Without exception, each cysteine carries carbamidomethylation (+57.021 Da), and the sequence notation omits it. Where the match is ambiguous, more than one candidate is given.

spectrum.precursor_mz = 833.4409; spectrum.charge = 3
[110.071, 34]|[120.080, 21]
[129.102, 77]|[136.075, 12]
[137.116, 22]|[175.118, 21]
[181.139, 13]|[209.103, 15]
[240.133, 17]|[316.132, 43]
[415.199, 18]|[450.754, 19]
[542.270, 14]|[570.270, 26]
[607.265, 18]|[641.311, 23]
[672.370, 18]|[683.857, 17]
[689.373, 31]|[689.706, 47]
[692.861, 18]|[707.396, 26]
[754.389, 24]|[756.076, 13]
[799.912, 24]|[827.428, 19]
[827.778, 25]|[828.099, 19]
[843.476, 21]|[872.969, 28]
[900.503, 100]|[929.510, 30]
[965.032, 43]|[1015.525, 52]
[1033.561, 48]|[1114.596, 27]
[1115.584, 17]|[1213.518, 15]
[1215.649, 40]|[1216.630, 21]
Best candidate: MTTVHAITATQKTVDGPSGKLWR (confidence 0.99)
Modified residues: none; Chemical formula: C109H180N32O33S; Share of listed intensity explained: 68%; Cleavages seen: 12 of 22; Taxon: Homo sapiens; Measured neutral mass: 2497.301 Da
Matched peaks: 110.071 imm. H, 175.118 y1, 209.103 int(HA), 316.132 b3-H2O, 415.199 b4-H2O, 450.754 y8^2+, 542.270 a5, 570.270 b5, 641.311 b6, 672.370 y12^2+, 683.857 b13-H2O^2+, 692.861 b13^2+, 754.389 b7, 756.076 y21^3+, 799.912 b15^2+, 827.428 precursor-H2O^3+, 827.778 precursor-NH3^3+, 843.476 y7, 872.969 y16^2+, 900.503 y8, 929.510 y17^2+, 965.032 y18^2+, 1015.525 y9, 1033.561 y19^2+, 1114.596 y10, 1215.649 y11

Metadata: The sample is from Homo sapiens. Experimental condition: material: cell lysate; method: SILAC, Q Exactive; silac pair: MCF-10A vs MCF-7. The experiment used HCD for fragmentation.